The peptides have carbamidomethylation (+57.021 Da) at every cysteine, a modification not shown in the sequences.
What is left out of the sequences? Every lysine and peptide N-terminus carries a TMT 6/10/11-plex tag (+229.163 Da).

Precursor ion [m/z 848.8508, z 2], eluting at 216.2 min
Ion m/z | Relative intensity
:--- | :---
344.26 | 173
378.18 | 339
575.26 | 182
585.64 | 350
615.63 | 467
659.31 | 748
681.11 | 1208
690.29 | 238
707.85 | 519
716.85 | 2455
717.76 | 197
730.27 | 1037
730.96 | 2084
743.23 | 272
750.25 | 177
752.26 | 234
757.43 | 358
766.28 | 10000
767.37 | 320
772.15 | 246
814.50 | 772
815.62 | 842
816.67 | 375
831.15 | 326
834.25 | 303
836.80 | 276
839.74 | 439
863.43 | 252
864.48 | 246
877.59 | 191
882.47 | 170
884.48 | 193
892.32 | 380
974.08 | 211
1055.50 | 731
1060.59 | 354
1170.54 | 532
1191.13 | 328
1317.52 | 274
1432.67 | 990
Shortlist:
1. NACDSDYDFDVF [0.90]
Mods: only the fixed ones
Chemical formula: C71[13C]4H102N15[15N]O27S
Mass error: -3.2 ppm
Intensity explained: 12%
Backbone bonds with an ion: 8 of 11
Protein: NADH dehydrogenase [ubiquinone] flavoprotein 1, mitochondrial (Ndufv1, A0A8I6ALF5)
Protein's organism: Rattus norvegicus
Peptide ends: one end was not made by the enzyme
Stretches of unproven order: A2-C3, S5-D6, V11-F12
Peak labels:
- b1, 344.26
- b3, 575.26
- b4, 690.29
- b6, 892.32
- b7, 1055.50
- b8, 1170.54
- b9, 1317.52
- b10, 1432.67

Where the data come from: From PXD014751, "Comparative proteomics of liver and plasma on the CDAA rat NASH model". Biological source: Rattus norvegicus. Experimental condition: strain: Han Wistar (RjHan:WI); time: 12 weeks on diet; diet: CDAA and CSAA animals mixed in one TMT plex. Protein cleavage by trypsin. Spectra were recorded on Orbitrap Fusion Lumos using CID fragmentation. Fragment masses are of low resolution, good to about 0.5 m/z.